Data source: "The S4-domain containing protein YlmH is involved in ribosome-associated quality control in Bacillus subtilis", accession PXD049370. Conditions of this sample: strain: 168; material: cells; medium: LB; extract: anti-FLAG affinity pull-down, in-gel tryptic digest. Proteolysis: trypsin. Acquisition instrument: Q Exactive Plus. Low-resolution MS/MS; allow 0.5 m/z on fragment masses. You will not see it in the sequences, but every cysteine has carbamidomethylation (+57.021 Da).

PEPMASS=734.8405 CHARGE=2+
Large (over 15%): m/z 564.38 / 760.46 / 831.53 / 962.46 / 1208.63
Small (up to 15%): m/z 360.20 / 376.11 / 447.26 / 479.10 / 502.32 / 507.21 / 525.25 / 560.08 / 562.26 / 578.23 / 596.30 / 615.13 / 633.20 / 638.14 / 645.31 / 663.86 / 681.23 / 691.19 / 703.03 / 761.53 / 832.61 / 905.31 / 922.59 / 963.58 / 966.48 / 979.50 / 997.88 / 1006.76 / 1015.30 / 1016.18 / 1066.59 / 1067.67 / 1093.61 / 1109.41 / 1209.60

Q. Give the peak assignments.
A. 360.20 [y3+ +GQR], 564.38 [y5+ +GF], 760.46 [y7+ +PV], 831.53 [y8+ +A], 1093.61 [y10+ +MM], 1208.63 [y11+ +D], 376.11 [b3+ +IM[+15.9949]D], 638.14 [b5+ +MM], 905.31 [b8+ +APV], 1109.41 [b10+ +GF], 645.31 [y6-H2O+], 691.19 [b6-H2O+], 479.10 [a4+], 681.23 [a6+], 507.21 [b4+ or y4+], 962.46 [y9+ or b9+], 761.53 [y7+ 13C], 832.61 [y8+ 13C], 1209.60 [y11+ 13C]

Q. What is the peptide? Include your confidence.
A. IM[+15.9949]DMMAPVGFGQR, secure

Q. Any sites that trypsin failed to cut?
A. Zero.